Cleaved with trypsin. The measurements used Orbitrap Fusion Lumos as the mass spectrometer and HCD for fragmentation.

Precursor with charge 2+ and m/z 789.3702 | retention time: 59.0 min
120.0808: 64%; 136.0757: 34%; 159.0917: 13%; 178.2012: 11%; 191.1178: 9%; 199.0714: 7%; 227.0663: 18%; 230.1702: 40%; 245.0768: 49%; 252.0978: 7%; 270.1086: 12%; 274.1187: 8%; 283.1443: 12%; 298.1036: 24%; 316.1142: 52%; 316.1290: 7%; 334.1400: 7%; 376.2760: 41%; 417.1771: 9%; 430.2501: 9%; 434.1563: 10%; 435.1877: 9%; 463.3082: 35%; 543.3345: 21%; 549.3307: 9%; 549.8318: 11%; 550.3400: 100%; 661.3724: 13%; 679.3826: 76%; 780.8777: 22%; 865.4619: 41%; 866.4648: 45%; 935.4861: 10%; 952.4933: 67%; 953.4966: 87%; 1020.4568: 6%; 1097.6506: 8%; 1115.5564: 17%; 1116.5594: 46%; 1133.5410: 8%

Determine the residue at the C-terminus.
Lysine [K].

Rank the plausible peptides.
EDAFYSWESSK(+229.16), 99%

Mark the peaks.
376.2760 -> y1, 463.3082 -> y2, 550.3400 -> y3, 679.3826 -> y4, 865.4619 -> y5, 952.4933 -> y6, 1115.5564 -> y7, 245.0768 -> b2, 316.1142 -> b3, 661.3724 -> y4-18, 227.0663 -> b2-18, 298.1036 -> b3-18, 274.1187 -> SW internal, 316.1290 -> WE internal, 334.1400 -> DAF internal, 120.0808 -> imm F, 136.0757 -> imm Y, 159.0917 -> imm W, 230.1702 -> tag ion, 866.4648 -> y5+i

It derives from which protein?
Eukaryotic translation initiation factor 4 gamma 1 (Eif4g1, Q6NZJ6), residues 1557 to 1567.

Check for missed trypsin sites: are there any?
No, none.

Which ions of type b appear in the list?
b2 and b3.

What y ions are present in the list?
y1, y2, y3, y4, y5, y6 and y7.